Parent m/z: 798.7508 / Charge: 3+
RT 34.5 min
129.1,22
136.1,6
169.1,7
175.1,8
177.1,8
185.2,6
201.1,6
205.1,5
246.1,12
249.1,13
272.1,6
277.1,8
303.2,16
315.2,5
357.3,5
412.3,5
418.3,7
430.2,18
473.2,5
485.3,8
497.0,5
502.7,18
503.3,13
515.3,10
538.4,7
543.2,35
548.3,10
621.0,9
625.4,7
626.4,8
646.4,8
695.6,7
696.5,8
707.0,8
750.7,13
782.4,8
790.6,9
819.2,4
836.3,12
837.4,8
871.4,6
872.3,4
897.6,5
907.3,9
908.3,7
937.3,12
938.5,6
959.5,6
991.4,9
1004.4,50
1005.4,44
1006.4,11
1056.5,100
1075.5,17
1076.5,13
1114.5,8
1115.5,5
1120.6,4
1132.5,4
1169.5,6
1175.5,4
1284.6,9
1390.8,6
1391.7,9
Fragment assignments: {"175.1": "y1+", "246.1": "y2+", "836.3": "y8+", "907.3": "y9+", "1004.4": "y10+", "502.7": "y10++", "538.4": "y11++", "707.0": "y21+++", "277.1": "b2+", "991.4": "b9+", "1390.8": "b13+", "937.3": "b19++", "819.2": "y8-NH3+", "249.1": "a2+", "1075.5": "y11+ or b21++", "136.1": "imm(Y)", "837.4": "y8+ isotope"}
Ranked matches: {"LYTALRGTDKTVAPAGGEAFEAR": 0.90}
Modified residues: none
Formula: C105H168N30O34
Mass error: -1.4 ppm
Intensity explained: 28%
Bond coverage: 9 of 22
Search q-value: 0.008
Neutral mass: 2393.231 Da
Order not fixed by the main ion series: L1-Y2, T3-D9, K10-V12, G16-A19, F20-E21

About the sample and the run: The peptides come from proteins digested with trypsin. Recorded with HCD fragmentation (instrument: Orbitrap Fusion). The fragment scans are low resolution (about ±0.5 m/z).